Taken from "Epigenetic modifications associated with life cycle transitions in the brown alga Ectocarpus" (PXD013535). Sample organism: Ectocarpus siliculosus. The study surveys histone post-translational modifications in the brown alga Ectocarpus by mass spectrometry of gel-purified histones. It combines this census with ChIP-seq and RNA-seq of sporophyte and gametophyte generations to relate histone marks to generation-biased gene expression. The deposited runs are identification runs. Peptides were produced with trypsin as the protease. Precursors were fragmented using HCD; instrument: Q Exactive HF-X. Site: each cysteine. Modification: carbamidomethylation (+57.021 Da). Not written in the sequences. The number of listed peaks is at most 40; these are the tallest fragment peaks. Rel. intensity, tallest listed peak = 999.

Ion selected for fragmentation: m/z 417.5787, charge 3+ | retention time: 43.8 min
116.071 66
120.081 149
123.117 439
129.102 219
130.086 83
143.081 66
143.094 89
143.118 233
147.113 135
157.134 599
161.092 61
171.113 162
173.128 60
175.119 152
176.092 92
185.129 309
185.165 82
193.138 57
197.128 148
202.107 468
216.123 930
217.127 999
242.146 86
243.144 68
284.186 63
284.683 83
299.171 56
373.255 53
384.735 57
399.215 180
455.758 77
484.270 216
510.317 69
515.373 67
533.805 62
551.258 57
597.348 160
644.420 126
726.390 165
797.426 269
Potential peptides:
- ALVGLAESHVVR (firm)
Modifications: none
Chemical formula: C55H95N17O16
Mass error: +0.0 ppm
Explained intensity: 31%
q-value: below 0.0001
Source protein: Uncharacterized protein (Esi_0107_0067, D7FHE0)
Observed mass: 1249.714 Da
Annotated peaks:
ion	m/z
a2	157.13
y1	175.12
b2	185.13
y3	373.26
y7²⁺	399.22
y8²⁺	455.76
y9²⁺	484.27
y4	510.32
y10²⁺	533.81
y5	597.35
y6	726.39
y7	797.43